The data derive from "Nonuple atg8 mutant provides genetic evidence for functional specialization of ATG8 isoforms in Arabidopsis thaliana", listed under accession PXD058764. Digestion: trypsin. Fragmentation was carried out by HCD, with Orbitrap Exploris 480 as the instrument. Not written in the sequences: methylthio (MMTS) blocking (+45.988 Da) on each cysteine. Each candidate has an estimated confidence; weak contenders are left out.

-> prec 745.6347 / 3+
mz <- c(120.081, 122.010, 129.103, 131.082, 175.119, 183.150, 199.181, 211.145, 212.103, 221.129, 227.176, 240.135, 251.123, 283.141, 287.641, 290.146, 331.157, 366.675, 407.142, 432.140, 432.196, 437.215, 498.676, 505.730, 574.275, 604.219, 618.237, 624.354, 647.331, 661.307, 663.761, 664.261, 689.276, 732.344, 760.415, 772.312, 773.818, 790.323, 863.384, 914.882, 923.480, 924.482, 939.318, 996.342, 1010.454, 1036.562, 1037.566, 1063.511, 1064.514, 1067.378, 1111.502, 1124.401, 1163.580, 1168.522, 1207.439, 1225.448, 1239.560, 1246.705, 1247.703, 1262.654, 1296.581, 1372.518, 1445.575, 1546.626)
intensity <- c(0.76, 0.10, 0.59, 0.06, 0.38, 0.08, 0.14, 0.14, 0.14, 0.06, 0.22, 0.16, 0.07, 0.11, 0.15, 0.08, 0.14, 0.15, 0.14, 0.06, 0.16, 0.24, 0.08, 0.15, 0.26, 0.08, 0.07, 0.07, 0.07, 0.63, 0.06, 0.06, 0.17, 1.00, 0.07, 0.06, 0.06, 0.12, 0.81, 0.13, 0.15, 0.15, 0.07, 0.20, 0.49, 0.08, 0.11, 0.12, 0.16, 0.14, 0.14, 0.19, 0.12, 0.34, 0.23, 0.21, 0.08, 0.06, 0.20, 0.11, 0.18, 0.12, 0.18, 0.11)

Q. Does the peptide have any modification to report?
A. No modifications to list.

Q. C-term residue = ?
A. R = arginine.

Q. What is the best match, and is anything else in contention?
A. {"KECPNATCGAGTFMASHFDR": 0.99}

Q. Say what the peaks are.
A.
120.08  immonium F
175.12  y1
212.10  int(PN)
240.14  b2-H2O
283.14  int(PNA)
287.64  y4^2+
290.15  y2
331.16  y5^2+
366.68  y6^2+
407.14  b3
432.14  int(CPNA)
432.20  y7^2+
437.22  y3
498.68  b9^2+
505.73  y8^2+
574.28  y4
604.22  b12-H2O^2+
618.24  b5
661.31  y5
689.28  b6
732.34  y6
772.31  b7-H2O
773.82  y14^2+
790.32  b7
863.38  y7
914.88  y17^2+
939.32  b8
996.34  b9
1010.45  y8
1067.38  b10
1111.50  y9
1124.40  b11
1168.52  y10
1207.44  b12-H2O
1225.45  b12
1239.56  y11
1296.58  y12
1372.52  b13
1445.58  y13
1546.63  y14

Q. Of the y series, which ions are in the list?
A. y1, y2, y3, y4, y5, y6, y7, y8, y9, y10, y11, y12, y13, y14 and y17.